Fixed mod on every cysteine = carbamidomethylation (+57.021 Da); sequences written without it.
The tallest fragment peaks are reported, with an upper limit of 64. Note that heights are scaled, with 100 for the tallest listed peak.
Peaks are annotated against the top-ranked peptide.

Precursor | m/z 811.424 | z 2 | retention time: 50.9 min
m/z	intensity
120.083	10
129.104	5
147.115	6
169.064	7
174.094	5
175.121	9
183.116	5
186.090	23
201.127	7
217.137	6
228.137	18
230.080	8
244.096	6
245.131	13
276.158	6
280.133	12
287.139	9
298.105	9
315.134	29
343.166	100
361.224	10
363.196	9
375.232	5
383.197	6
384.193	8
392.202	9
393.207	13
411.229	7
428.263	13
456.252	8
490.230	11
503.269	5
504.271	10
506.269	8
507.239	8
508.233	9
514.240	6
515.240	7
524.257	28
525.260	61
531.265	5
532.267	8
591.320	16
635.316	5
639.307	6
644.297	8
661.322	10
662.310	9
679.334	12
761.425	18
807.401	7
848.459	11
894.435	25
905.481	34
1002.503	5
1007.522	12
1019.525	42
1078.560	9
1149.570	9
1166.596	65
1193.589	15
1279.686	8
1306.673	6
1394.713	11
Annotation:
175.121	y(1)
361.224	y(3)
591.320	y(5)
761.425	y(7)
848.459	y(8)
905.481	y(9)
1019.525	y(10)
1166.596	y(11)
1279.686	y(12)
1394.713	y(13)
228.137	b(2)
343.166	b(3)
456.252	b(4)
1002.503	y(10)-NH3
1149.570	y(11)-NH3
230.080	internal-ND
120.083	imm. F
Best match: INDIFNGSGITESVR - 99%
Chemical formula: C69H112N20O25
Matched intensity: 43%
Bond coverage: 10 of 14
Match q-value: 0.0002
Protein match: Phosphopentomutase (deoB, A0AAW9K3T7)
Protein positions: 239-253
Residues the ladder does not order: I1-N2, G9-I10, T11-E12, S13-V14

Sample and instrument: Conditions of this sample: material: bacterial cells; medium: meat simulation medium; time: exponential growth phase. Proteins were subjected to digestion with trypsin. Mass spectrometer: Q Exactive HF-X. Fragmentation method: HCD.